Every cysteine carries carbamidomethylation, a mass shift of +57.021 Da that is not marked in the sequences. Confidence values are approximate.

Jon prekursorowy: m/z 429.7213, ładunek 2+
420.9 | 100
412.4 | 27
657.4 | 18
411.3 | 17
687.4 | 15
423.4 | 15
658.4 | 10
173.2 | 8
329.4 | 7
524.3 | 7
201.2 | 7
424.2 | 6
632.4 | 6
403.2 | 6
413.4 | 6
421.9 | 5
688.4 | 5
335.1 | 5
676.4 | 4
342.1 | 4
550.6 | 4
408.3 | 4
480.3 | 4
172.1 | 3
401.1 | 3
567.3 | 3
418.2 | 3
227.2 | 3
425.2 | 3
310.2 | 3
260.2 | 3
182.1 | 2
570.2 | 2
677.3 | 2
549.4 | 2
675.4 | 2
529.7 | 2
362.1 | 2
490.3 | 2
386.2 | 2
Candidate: GNYITYK, confident
PTMs: none
Molecular formula: C40H59N9O12
Precursor mass error: -0.3 ppm
Bonds covered: 4 of 6
Protein: Voltage-dependent L-type calcium channel subunit alpha-1C (Cacna1c, Q01815)
Location: 1071-1077
Precursor neutral mass: 857.428 Da
Residues the ladder does not order: G1-N2, Y6-K7
Fragment annotation: 172.1 is b2; 310.2 is y2; 335.1 is b3; 411.3 is y3; 420.9 is precursor-H2O 2+; 524.3 is y4; 549.4 is b5; 687.4 is y5; 688.4 is y5 iso1

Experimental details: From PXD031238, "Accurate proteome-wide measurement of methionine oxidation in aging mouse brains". The sample was sourced from Mus musculus. The sample: strain: C57BL/6; material: brain cortex. Enzyme used for proteolysis: trypsin. MS2 spectra: CID, acquired on Orbitrap Fusion Lumos. Fragments were measured at unit resolution, so match them within 0.5 m/z.